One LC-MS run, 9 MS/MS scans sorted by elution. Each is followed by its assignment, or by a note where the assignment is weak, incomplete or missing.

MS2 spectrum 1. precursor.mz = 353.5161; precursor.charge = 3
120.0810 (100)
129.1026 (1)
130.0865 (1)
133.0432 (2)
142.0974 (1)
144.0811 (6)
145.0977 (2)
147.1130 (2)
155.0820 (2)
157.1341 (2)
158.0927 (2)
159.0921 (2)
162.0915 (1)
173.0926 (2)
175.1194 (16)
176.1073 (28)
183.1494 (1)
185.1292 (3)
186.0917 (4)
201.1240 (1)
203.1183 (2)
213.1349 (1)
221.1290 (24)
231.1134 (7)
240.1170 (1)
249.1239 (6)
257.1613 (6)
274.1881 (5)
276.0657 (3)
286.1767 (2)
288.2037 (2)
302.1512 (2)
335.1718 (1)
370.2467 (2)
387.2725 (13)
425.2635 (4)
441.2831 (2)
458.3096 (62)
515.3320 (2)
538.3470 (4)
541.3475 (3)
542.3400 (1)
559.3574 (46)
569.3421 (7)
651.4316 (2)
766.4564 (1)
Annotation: 175.1194 is y1 +R | 288.2037 is y2 +L | 425.2635 is y3 +H | 213.1349 is y3^2+ | 538.3470 is y4 +L | 651.4316 is y5 +I | 766.4564 is y6 +D | 158.0927 is y1-17 | 133.0432 is imm. C(cam)
Match: MC(cam)DILHLR selected as M+1
Reliability: good, 90%
Modifications: carbamidomethylation on C2

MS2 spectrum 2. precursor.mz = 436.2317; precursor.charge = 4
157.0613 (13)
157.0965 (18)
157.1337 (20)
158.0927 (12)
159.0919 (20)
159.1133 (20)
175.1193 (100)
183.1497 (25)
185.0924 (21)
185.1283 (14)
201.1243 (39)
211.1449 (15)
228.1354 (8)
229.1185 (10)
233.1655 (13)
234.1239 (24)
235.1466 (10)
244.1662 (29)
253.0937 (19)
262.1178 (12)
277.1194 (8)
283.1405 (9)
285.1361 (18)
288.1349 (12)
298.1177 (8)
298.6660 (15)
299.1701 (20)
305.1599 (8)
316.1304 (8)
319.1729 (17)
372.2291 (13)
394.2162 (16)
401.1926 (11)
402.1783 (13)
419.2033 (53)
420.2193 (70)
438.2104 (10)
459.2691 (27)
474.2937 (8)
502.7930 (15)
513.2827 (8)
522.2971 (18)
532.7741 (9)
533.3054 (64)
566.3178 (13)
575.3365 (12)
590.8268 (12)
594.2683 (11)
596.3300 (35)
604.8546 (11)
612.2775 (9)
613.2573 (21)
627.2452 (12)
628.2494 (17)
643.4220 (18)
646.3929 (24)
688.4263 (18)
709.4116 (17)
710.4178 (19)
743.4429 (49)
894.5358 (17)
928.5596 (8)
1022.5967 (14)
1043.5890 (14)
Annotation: 175.1193 is y1 +R | 319.1729 is y3 +GS | 420.2193 is y4 +T | 533.3054 is y5 +L | 646.3929 is y6 +L | 743.4429 is y7 +P | 372.2291 is y7^2+ | 928.5596 is y9 +GK | 1043.5890 is y10 +N(deam) | 522.2971 is y10^2+ | 590.8268 is y11^2+ +H | 394.2162 is y11^3+ | 229.1185 is b2 +VE | 158.0927 is y1-17 | 201.1243 is a2 | 438.2104 is internal-HN(deam)GK | 159.0919 is imm. W
Match: VEWFHN(deam)GKPLLTGSR
Reliability: firm, 99%
Modifications: deamidation on N6

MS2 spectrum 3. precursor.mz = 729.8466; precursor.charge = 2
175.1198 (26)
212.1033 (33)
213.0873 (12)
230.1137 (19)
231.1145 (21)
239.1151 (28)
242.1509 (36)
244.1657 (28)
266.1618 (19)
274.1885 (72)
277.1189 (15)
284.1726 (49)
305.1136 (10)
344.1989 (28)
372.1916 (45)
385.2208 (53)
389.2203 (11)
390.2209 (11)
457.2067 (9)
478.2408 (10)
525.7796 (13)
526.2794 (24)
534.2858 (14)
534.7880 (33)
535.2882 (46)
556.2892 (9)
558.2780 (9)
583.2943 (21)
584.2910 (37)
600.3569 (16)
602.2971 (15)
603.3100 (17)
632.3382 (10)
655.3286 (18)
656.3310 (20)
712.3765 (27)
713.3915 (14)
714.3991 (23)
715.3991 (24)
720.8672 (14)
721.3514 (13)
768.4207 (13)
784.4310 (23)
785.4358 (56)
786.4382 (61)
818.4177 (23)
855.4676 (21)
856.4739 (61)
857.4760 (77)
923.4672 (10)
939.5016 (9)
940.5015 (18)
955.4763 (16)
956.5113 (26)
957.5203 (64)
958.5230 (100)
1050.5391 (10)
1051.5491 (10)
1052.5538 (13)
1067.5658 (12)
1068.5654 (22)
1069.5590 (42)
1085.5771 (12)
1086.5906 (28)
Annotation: nothing assigned
Match: no confident match

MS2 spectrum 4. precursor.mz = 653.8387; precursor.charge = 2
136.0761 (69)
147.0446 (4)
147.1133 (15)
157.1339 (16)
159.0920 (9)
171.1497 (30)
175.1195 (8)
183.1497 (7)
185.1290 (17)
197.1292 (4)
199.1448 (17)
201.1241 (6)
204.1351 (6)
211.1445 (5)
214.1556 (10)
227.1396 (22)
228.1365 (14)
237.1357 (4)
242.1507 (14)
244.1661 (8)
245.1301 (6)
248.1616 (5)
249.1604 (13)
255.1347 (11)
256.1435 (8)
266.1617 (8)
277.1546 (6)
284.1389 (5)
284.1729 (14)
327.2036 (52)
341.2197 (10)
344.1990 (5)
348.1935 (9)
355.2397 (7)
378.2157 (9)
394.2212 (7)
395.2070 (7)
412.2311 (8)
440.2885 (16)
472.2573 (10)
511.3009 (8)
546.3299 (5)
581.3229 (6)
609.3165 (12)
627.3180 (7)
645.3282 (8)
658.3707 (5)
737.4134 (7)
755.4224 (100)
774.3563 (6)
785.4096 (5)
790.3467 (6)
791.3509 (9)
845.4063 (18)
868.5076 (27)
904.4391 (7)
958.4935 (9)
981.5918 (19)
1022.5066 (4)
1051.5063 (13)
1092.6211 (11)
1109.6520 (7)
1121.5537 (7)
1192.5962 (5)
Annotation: 147.1133 is y1 +K | 248.1616 is y2 +T | 645.3282 is y5 +SYF | 845.4063 is y7 +AE | 958.4935 is y8 +L | 1121.5537 is y9 +Y | 1192.5962 is y10 +A | 185.1290 is b2 +IA | 348.1935 is b3 +Y | 627.3180 is y5-18 | 157.1339 is a2 | 136.0761 is imm. Y
Match: IAYLAESYFTK selected as M+1
Reliability: good, 90%
Modifications: none

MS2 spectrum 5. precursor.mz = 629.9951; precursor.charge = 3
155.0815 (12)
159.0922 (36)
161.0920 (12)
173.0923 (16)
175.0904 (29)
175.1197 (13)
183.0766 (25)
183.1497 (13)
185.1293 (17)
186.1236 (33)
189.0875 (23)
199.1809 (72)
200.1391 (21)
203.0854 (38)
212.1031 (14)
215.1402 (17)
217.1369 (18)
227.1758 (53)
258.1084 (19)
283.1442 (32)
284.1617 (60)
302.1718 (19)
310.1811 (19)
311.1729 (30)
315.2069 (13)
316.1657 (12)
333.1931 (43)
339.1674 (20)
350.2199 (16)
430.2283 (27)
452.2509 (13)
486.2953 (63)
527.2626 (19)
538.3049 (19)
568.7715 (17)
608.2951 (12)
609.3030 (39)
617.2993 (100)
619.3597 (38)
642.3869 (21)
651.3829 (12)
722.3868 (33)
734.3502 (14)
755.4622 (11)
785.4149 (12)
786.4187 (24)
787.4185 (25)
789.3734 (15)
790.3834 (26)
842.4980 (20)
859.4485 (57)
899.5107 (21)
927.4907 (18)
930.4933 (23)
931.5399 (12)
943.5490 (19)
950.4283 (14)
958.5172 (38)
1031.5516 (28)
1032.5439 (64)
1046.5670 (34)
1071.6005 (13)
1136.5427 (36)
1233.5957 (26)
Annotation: 734.3502 is y6 | 1136.5427 is y10 | 568.7715 is y10^2+ | 1233.5957 is y11 +P | 617.2993 is y11^2+ | 258.1084 is b3 +EAG | 608.2951 is y11-18^2+ | 183.0766 is b2-18 | 339.1674 is b4-18 | 452.2509 is b5-18 | 173.0923 is a2
Match: EAGVLAIPPSAFYSEAHK selected as M+1
Reliability: tentative, 60%
Other contenders: something else, tentative, 40%

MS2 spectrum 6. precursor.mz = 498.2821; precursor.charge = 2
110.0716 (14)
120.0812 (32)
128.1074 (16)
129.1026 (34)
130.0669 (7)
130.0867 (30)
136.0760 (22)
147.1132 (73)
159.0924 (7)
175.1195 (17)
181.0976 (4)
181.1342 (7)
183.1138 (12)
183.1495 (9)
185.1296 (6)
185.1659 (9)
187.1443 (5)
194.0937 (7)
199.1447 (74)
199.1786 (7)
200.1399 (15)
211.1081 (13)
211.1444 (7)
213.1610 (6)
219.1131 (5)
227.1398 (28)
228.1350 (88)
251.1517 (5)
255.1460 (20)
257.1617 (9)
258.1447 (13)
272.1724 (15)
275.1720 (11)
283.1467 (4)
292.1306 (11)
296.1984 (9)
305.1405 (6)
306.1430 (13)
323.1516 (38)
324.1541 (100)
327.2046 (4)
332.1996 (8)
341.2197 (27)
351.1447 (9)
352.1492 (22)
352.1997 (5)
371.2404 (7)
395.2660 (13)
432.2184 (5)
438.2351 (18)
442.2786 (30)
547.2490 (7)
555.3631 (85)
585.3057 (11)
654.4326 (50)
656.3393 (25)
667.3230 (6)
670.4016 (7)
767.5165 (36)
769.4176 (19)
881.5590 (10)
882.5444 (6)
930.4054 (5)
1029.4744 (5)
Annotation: 147.1132 is y1 +K | 275.1720 is y2 +Q | 438.2351 is y3 +Y | 585.3057 is y4 +F | 656.3393 is y5 +A | 227.1398 is b2 +(ac)-AL | 129.1026 is y1-18 | 130.0867 is y1-17 | 257.1617 is y2-18 | 258.1447 is y2-17 | 199.1447 is a2 | 332.1996 is internal-IAF | 120.0812 is imm. F | 136.0760 is imm. Y
Match: (ac)-ALIAFYQK
Reliability: good, 85%
Other contenders: something else, speculative, 15%
Modifications: acetylation on the N-terminus

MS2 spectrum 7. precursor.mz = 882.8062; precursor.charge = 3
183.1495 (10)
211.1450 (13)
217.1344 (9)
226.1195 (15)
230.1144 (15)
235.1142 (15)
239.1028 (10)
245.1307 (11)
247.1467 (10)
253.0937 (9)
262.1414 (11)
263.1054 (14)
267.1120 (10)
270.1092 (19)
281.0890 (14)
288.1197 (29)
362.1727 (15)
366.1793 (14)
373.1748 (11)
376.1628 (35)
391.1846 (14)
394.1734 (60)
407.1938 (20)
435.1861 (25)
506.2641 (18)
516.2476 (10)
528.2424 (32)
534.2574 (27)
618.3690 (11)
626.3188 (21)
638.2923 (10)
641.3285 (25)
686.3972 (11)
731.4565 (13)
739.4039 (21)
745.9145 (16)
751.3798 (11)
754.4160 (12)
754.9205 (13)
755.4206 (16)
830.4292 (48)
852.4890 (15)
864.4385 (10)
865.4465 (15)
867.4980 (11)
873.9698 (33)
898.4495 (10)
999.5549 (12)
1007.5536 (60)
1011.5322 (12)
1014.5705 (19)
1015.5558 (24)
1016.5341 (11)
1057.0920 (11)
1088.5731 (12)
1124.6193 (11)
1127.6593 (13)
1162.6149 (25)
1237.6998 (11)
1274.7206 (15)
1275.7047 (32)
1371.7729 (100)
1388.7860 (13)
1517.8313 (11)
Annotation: 830.4292 is y8 | 1015.5558 is y9 +K(cam) | 1162.6149 is y10 +F | 1275.7047 is y11 +I | 1388.7860 is y12 +I | 1517.8313 is y13 +E | 1007.5536 is y19^2+ | 1057.0920 is y20^2+ +V | 288.1197 is b3 +ATD | 435.1861 is b4 +F | 534.2574 is b5 +V | 1371.7729 is y12-17 | 270.1092 is b3-18 | 516.2476 is b5-18 | 407.1938 is a4 | 506.2641 is a5 | 226.1195 is internal-PGA | 230.1144 is internal-AGT | 362.1727 is internal-DFV
Match: ATDFVVPGAGTLEIIFK(cam)PESGEAIK
Reliability: tentative, 40%
Other contenders: something else, tentative, 60%

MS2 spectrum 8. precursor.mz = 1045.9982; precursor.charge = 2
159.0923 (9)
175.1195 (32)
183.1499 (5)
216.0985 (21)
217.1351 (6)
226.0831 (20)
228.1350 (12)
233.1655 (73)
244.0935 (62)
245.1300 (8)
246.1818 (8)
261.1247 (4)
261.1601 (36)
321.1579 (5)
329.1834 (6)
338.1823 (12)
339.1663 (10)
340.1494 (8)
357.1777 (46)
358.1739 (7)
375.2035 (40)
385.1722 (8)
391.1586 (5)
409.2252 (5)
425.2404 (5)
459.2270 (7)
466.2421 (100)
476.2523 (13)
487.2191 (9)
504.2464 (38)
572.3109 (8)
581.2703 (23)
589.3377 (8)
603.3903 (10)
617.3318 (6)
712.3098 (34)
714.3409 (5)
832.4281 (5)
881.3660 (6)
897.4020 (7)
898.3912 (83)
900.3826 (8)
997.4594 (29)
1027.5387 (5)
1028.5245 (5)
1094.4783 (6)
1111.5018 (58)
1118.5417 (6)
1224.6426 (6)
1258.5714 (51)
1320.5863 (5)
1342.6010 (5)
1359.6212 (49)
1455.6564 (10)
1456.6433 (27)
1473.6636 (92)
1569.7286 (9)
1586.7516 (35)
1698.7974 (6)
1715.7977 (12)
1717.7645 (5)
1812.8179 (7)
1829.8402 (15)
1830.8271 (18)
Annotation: 175.1195 is y1 +R | 338.1823 is y2 +Y | 409.2252 is y3 +A | 466.2421 is y4 +G | 581.2703 is y5 +D | 712.3098 is y6 +M | 898.3912 is y7 +W | 997.4594 is y8 +V | 1111.5018 is y9 +N | 1258.5714 is y10 +F | 1359.6212 is y11 +T | 1473.6636 is y12 +N | 1586.7516 is y13 +L | 1715.7977 is y14 +E | 1829.8402 is y15 +N | 261.1601 is b2 +FI | 375.2035 is b3 +N | 504.2464 is b4 +E | 617.3318 is b5 +L | 832.4281 is b7 +NT | 321.1579 is y2-17 | 881.3660 is y7-17 | 1094.4783 is y9-17 | 1342.6010 is y11-17 | 1455.6564 is y12-18 | 1456.6433 is y12-17 | 1569.7286 is y13-17 | 1812.8179 is y15-17 | 358.1739 is b3-17 | 487.2191 is b4-17 | 233.1655 is a2 | 476.2523 is a4 | 589.3377 is a5 | 216.0985 is internal-NT | 226.0831 is internal-NE-18 | 228.1350 is internal-IN | 244.0935 is internal-NE | 329.1834 is internal-LNT | 339.1663 is internal-INE-18 | 357.1777 is internal-INE | 159.0923 is imm. W
Match: FINELNTFNVWMDGAYR selected as M+1
Reliability: firm, 99%
Modifications: none

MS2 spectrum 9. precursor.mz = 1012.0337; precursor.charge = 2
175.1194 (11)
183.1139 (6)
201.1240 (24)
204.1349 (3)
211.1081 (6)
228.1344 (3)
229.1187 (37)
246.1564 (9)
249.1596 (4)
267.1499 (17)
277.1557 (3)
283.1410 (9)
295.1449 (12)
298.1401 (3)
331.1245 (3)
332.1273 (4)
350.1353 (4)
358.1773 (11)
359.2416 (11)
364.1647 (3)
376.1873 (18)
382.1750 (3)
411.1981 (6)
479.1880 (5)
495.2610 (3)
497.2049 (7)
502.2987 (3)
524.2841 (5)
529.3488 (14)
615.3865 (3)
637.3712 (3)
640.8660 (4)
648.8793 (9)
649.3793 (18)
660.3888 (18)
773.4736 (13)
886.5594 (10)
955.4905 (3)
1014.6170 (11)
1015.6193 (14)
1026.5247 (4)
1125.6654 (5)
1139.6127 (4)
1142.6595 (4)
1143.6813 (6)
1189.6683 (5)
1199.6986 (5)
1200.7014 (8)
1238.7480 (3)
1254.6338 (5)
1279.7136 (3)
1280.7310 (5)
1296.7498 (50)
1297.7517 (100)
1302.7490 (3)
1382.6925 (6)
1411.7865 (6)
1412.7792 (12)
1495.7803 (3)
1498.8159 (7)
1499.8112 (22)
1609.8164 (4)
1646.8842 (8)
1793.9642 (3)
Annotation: 175.1194 is y1 +R | 246.1564 is y2 +A | 359.2416 is y3 +I | 529.3488 is y5 +GI | 660.3888 is y6 +M | 773.4736 is y7 +I | 886.5594 is y8 +L | 1014.6170 is y9 +Q | 1199.6986 is y11 +GQ | 1296.7498 is y12 +P | 648.8793 is y12^2+ | 1411.7865 is y13 +D | 1498.8159 is y14 +S | 229.1187 is b2 +EV | 376.1873 is b3 +F | 1279.7136 is y12-17 | 211.1081 is b2-18 | 358.1773 is b3-18 | 201.1240 is a2 | 267.1499 is internal-FF-28 | 283.1410 is internal-PGQ | 295.1449 is internal-FF | 332.1273 is internal-FSD-18 | 350.1353 is internal-FSD | 364.1647 is internal-FFS-18 | 382.1750 is internal-FFS | 411.1981 is internal-PGQQ | 497.2049 is internal-FFSD | 524.2841 is internal-PGQQL | 637.3712 is internal-PGQQLI | 649.3793 is y12^2+ M+1 | 1015.6193 is y9 M+1 | 1200.7014 is y11 M+1 | 1297.7517 is y12 M+1 | 1412.7792 is y13 M+1 | 1499.8112 is y14 M+1
Match: EVFFSDPGQQLIMGIIAR selected as M+2
Reliability: firm, 99%
Modifications: none

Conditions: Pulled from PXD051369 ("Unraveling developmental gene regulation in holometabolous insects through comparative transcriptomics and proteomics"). This one is from Bombyx mori. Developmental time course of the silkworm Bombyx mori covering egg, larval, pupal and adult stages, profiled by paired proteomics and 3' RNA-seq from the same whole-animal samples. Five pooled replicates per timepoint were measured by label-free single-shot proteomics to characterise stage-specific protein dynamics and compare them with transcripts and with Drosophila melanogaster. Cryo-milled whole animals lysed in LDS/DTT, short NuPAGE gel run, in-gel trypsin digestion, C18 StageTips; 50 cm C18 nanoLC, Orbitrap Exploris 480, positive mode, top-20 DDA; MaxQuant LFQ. The sample: material: whole animal; time: pupa, day 3 post-pupation; stage: pupa. Digestion enzyme: trypsin. Fragmentation: HCD; instrument: Orbitrap Exploris 480.